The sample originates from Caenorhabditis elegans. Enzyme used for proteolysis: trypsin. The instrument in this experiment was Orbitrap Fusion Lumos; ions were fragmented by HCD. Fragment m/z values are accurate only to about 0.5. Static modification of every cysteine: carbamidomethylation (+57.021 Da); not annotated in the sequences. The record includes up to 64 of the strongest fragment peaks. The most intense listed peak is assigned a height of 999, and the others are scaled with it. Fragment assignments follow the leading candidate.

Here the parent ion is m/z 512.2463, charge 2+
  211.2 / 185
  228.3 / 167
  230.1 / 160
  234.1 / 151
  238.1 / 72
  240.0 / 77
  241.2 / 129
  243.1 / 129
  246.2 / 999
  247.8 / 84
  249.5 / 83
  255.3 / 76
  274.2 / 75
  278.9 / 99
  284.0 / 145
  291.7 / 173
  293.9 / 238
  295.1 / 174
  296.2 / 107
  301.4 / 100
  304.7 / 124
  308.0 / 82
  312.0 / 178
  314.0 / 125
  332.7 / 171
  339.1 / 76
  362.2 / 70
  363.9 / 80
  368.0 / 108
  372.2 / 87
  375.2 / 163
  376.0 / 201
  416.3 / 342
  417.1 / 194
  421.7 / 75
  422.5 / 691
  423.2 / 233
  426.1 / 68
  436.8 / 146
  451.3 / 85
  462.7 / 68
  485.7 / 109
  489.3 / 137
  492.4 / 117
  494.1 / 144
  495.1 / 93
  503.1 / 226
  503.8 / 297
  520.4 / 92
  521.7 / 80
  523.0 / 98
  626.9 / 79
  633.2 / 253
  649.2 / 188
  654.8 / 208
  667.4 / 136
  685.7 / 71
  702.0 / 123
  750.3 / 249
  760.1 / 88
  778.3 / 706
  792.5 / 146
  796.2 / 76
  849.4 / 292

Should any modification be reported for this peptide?
None to report.

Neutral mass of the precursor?
The value is 1022.478 Da, the product of (m/z − 1.00728) and 2.

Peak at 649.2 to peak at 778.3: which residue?
The gap equals 129.1 and corresponds to glutamate (E), which has a residue mass of 129.0.

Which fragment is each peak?
b2-NH3 (211.2), y2 (246.2), b3-H2O (339.1), y3 (375.2), b7-H2O^2+ (416.3), b5 (649.2), y5 (667.4), b6 (778.3), b7 (849.4)

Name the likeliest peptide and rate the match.
AREYEEAR
Confidence: 99%
Close rivals: none in contention

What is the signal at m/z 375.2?
Peak m/z 375.2 -> y3: the last 3 residues (EAR), charge 1+.

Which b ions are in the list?
b5, b6 and b7.